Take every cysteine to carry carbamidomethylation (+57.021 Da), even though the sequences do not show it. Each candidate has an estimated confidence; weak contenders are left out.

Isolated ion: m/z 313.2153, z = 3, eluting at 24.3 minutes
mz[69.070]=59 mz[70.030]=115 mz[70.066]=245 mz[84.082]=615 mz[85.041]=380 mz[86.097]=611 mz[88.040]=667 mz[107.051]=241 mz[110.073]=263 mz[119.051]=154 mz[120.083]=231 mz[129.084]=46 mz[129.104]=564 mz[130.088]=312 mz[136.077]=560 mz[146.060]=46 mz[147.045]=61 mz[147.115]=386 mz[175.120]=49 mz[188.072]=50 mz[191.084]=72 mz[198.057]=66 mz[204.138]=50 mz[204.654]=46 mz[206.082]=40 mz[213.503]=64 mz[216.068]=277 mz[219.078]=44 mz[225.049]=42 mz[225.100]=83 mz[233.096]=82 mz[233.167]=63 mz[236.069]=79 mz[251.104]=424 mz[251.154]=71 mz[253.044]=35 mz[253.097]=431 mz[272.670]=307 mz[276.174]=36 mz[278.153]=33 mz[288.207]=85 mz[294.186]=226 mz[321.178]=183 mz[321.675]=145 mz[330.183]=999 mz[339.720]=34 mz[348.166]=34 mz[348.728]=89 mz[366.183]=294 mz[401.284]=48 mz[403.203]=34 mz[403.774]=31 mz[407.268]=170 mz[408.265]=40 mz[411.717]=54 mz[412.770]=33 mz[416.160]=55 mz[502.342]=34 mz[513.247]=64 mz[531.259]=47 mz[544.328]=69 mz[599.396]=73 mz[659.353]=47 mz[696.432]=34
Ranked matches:
- IKPPTILR [fairly high]
Chemical formula: C44H80N12O10; Error: +12.8 ppm; Share of listed intensity explained: 18%; Bond coverage: 7 of 7; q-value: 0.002; Neutral mass: 936.624 Da; Specificity: one end was not made by the enzyme; Stretches of unproven order: none
Identified fragments: 70.066 [Imm-P] | 84.082 [Imm-K-NH3] | 86.097 [Imm-L/I] | 175.120 [y1] | 288.207 [y2] | 339.720 [y6-H2O^2] | 348.728 [y6^2] | 401.284 [y3] | 403.774 [y7-H2O^2] | 412.770 [y7^2] | 502.342 [y4] | 599.396 [y5] | 696.432 [y6]

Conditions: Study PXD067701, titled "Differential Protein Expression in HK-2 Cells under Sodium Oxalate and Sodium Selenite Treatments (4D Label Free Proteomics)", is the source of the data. In terms of species, the sample is from Homo sapiens. Peptides were produced with trypsin as the protease. The mass spectrometer used was Q Exactive, with HCD as the fragmentation method.